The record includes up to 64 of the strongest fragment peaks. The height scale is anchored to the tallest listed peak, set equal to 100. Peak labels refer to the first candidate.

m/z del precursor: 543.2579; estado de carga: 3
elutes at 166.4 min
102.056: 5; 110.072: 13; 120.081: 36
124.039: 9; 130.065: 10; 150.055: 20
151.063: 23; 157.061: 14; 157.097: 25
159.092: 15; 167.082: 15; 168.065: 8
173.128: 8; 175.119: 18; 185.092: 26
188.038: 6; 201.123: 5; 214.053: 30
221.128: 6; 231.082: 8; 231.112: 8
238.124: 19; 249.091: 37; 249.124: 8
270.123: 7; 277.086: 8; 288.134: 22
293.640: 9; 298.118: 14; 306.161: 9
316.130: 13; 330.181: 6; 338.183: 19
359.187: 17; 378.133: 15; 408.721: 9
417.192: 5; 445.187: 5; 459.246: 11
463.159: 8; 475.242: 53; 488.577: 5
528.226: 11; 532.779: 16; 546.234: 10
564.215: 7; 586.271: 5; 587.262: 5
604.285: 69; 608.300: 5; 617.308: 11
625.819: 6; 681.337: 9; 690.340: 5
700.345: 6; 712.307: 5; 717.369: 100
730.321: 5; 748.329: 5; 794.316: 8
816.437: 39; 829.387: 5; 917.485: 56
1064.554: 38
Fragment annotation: y1 +R (175.119) | y2 +Y (338.183) | y3 +H (475.242) | y3²⁺ (238.124) | y4 +E (604.285) | y5 +L (717.369) | y5²⁺ (359.187) | y6 +V (816.437) | y6²⁺ (408.721) | y7 +T (917.485) | y7²⁺ (459.246) | y8 +F (1064.554) | y8²⁺ (532.779) | y9²⁺ +W (625.819) | y10²⁺ +E (690.340) | b2 +TM[Oxidation] (249.091) | b3 +E (378.133) | b4 +W (564.215) | y4-H2O (586.271) | y4-NH3 (587.262) | y4-H2O²⁺ (293.640) | y5-NH3 (700.345) | y9-NH3²⁺ (617.308) | y10-H2O²⁺ (681.337) | b2-CH4SO (185.092) | b2-H2O (231.082) | b6-CH4SO (748.329) | b6-H2O (794.316) | internal-TV-CO (173.128) | internal-TV (201.123) | internal-FT-CO (221.128) | internal-FT-H2O (231.112) | internal-FT (249.124) | internal-M[Oxidation]E (277.086) | internal-EW-CO (288.134) | internal-EW-H2O (298.118) | internal-EW (316.130) | imm. E (102.056) | imm. H (110.072) | imm. F (120.081) | imm. W (159.092)
Rank 1: TM[Oxidation]EWFTVLEHYR
Match probability: 99%
Chemical formula: C75H106N18O21S | Monoisotopic mass: 1626.7501 Da | Mass error: +1.1 ppm | Share of listed intensity explained: 76% | Backbone bonds with an ion: 10 of 11 | Source protein: Myosin-binding protein C, cardiac-type (MYBPC3, Q14896) | Position in protein: 1109-1120 | Taxon: Homo sapiens | Precursor neutral mass: 1626.752 Da | Stretches of unproven order: T1-M2

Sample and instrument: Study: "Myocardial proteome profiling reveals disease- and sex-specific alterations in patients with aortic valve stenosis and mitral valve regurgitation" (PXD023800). The biological source of the sample is Homo sapiens. Digest: trypsin. Fragmentation used: HCD.